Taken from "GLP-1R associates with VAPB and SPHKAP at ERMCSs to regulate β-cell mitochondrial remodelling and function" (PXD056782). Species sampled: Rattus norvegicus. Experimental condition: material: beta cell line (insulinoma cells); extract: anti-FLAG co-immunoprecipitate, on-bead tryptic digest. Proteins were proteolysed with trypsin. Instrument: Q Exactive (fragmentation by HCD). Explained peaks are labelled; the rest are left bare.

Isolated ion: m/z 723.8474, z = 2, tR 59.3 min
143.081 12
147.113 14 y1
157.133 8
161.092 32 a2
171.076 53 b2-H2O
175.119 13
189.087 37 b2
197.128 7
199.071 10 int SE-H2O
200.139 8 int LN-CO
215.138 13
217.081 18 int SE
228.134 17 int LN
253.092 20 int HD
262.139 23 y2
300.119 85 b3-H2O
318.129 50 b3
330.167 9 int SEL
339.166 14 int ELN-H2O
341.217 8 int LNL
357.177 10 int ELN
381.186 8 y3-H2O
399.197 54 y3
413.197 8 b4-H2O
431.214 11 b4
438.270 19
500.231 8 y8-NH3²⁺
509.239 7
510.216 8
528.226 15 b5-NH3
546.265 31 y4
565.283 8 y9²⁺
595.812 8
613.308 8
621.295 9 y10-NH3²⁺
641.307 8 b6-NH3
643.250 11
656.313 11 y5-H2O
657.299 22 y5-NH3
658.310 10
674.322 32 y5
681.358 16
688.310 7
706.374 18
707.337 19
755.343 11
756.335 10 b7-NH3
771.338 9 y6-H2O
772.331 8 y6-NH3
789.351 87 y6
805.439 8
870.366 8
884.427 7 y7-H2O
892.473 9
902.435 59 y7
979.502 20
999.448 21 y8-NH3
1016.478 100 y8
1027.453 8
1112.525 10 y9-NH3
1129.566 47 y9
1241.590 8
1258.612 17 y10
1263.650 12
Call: TSELNLDQFHDK (99%)
PTMs: none
Molecular formula: C62H95N17O23
Calculated mass: 1445.6787 Da
Intensity explained: 79%
Bond coverage: 10 of 11
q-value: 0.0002
Measured neutral mass: 1445.680 Da
Residues the ladder does not order: T1-S2
Probably co-isolated: AIGGGLSSVGGGSSTIK, charge 2, m/z 724.39; its peaks: y8 706.374, y9 805.439, y10 892.473, y11 979.502, y15 1263.650